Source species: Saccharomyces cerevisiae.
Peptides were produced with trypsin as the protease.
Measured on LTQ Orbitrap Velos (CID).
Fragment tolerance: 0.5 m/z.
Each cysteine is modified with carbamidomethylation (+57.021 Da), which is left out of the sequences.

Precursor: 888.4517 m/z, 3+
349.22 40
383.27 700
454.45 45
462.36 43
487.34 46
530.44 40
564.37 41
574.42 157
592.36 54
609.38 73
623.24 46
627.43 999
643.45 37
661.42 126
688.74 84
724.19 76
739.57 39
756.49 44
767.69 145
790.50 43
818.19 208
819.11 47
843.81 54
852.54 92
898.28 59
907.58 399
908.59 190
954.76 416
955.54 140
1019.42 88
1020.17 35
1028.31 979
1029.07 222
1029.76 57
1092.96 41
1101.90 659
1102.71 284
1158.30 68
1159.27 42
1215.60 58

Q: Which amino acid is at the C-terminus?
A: That is arginine (R).

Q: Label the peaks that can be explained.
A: b_3 = 349.22; y_8^2 = 454.45; b_4 = 462.36; y_4 = 487.34; y_5 = 574.42; b_5-NH3 = 592.36; b_5 = 609.38; y_12^2 = 688.74; y_13^2 = 724.19; b_6 = 756.49; y_14^2 = 767.69; y_15^2 = 818.19; b_7-NH3 = 852.54; y_16^2 = 898.28; y_8 = 907.58; y_8 iso1 = 908.59; y_17^2 = 954.76; y_18-H2O^2 or y_18-NH3^2 = 1019.42; y_18^2 = 1028.31; y_19^2 = 1101.90; y_20^2 = 1158.30

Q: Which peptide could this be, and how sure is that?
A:
* YANLFFLCTSAIQQVPHVSPTNR	firm, 99%